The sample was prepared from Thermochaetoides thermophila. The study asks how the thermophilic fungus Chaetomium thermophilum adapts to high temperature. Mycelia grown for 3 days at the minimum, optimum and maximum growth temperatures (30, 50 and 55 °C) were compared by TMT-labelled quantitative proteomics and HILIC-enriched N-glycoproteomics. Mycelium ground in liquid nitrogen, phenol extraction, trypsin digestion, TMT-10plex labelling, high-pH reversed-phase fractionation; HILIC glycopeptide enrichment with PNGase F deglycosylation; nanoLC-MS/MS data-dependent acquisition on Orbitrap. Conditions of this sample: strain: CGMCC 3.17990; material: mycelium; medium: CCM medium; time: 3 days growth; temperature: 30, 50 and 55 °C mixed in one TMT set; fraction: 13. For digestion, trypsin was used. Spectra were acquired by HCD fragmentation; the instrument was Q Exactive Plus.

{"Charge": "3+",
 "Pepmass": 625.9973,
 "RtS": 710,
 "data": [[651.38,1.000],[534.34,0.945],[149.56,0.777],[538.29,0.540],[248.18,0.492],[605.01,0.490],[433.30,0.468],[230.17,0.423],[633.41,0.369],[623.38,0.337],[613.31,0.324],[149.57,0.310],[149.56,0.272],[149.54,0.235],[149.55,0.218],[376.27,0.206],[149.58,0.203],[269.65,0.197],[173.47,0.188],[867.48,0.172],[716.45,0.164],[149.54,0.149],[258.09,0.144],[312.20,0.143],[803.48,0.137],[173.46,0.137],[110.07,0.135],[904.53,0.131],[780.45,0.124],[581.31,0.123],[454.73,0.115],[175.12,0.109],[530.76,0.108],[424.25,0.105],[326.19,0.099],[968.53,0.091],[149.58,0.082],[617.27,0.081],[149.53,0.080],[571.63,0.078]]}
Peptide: [+229.1629]-GHNIPC[+57.0215]TSM[+15.9949]VTGK[+229.1629] (99%)
PTMs: a TMT 6/10/11-plex tag on the N-terminus, carbamidomethylation on C6, oxidation on M9 and a TMT 6/10/11-plex tag on K13; Theoretical neutral mass: 1874.9748 Da; Mass error: -2.5 ppm; Matched intensity: 60%; Bonds covered: 10 of 12; Protein: Pyrimidine-specific carbamoyl phosphate synthase-aspartate carbamoyl transferase (CTHT_0032600, G0S583)
Marked peaks:
- 110.07: imm. H
- 230.17: intact tag
- 258.09: internal-PC[+57.0215]
- 269.65: b3++
- 326.19: b4++
- 376.27: y1
- 424.25: b2
- 433.30: y2
- 454.73: b6++
- 534.34: y3
- 538.29: b3
- 581.31: y9-CH4SO++
- 613.31: y9++
- 623.38: a4
- 633.41: y4
- 651.38: b4
- 716.45: y5-CH4SO
- 780.45: y5
- 803.48: y6-CH4SO
- 867.48: y6
- 904.53: y7-CH4SO
- 968.53: y7